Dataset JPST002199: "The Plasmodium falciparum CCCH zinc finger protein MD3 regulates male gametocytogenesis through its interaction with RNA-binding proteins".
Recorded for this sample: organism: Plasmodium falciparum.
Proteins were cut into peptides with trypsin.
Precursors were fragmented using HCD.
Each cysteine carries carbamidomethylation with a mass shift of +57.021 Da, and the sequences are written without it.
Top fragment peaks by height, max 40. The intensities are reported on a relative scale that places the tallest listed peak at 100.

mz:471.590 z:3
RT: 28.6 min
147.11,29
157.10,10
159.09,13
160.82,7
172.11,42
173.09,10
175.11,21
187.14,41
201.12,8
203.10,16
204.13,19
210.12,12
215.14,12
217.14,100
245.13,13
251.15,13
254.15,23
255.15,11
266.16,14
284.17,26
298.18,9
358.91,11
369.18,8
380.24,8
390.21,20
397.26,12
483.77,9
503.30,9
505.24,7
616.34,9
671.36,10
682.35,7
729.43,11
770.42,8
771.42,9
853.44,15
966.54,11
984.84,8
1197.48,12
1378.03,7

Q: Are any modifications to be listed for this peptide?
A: No reportable modification.

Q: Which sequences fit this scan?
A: MITTLDNNIIHK, near certain, 99%

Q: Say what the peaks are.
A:
  147.11 y1 +K
  284.17 y2 +H
  397.26 y3 +I
  853.44 y7
  966.54 y8 +L
  483.77 y8^2
  390.21 y10^3 +TT
  245.13 b2 +MI
  266.16 y2-H2O
  217.14 a2